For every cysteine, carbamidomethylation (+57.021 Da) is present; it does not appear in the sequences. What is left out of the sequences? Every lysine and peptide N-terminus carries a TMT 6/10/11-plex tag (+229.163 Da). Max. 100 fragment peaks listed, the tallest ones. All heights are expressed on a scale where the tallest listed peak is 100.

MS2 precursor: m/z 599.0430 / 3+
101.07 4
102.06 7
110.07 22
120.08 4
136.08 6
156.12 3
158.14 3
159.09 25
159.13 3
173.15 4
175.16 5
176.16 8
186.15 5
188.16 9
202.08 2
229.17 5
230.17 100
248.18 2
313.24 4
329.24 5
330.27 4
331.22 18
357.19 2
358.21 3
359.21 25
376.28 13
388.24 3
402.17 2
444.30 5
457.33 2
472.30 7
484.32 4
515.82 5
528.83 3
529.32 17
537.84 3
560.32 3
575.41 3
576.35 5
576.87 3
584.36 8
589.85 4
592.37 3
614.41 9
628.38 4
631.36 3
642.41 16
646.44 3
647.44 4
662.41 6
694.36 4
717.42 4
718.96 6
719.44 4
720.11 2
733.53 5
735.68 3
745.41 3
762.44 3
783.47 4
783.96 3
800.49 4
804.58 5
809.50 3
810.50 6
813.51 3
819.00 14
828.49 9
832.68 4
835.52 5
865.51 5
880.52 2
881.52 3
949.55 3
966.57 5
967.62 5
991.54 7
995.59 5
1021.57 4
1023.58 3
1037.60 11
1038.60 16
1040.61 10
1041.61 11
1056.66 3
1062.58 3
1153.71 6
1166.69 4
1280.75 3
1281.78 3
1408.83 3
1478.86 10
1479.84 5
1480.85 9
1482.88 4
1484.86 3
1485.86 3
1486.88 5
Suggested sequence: EIGLWYAKK
Certainty: firm
Monoisotopic mass: 1794.1012 Da
Mass error: +3.3 ppm
Share of listed intensity explained: 47%
Bond coverage: 8 of 8
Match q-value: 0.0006
Protein: ATP-dependent DNA/RNA helicase DHX36 (Dhx36, Q8VHK9)
Location: 54-62
Precursor neutral mass: 1794.107 Da
Labelled peaks: [(376.28, "y1"), (733.53, "y2"), (804.58, "y3"), (967.62, "y4"), (484.32, "y4(2+)"), (1153.71, "y5"), (662.41, "y7(2+)"), (718.96, "y8(2+)"), (359.21, "b1"), (472.30, "b2"), (529.32, "b3"), (642.41, "b4"), (828.49, "b5"), (991.54, "b6"), (1062.58, "b7"), (331.22, "a1"), (444.30, "a2"), (614.41, "a4"), (800.49, "a5"), (357.19, "internal GLW"), (592.37, "internal YAK"), (102.06, "imm(E)"), (136.08, "imm(Y)"), (159.09, "imm(W)"), (230.17, "cleaved tag")]

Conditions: Source species: Mus musculus. Conditions of this sample: strain: C3H/10T1/2; material: cell lysate; extract: 4xS1m aptamer RNA pulldown, RNase A eluate. Digestion was done with trypsin. Acquired on LTQ Orbitrap Elite with HCD.